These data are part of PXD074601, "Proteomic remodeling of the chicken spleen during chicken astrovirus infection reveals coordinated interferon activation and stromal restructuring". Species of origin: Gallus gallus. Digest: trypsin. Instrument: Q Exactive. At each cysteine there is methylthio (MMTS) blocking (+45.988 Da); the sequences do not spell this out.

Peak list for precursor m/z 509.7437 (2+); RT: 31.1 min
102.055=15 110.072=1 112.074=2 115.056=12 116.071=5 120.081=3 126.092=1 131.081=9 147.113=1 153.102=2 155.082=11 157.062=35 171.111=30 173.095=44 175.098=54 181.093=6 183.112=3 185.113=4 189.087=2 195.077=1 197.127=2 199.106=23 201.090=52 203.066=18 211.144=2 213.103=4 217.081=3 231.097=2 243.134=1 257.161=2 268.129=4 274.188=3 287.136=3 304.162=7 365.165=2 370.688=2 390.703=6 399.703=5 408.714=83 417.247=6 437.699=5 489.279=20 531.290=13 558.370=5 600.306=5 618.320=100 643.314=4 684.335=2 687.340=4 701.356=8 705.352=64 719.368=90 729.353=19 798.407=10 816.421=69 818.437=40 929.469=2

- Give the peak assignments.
  102.055 (Imm-E) | 189.087 (internal TS) | 199.106 (internal PT) | 203.066 (b2) | 243.134 (internal LE) | 287.136 (y2-NH3) | 304.162 (y2) | 408.714 (y7++) | 417.247 (y3) | 531.290 (y4) | 600.306 (y5-H2O) | 618.320 (y5) | 701.356 (y6-H2O) | 719.368 (y6) | 798.407 (y7-H2O) | 816.421 (y7)

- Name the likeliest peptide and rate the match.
  SDPTSNLER
Chance of being right: 99%

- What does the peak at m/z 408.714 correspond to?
  m/z 408.714 is assigned as y7++, that is, the last 7 residues (PTSNLER), charge 2+.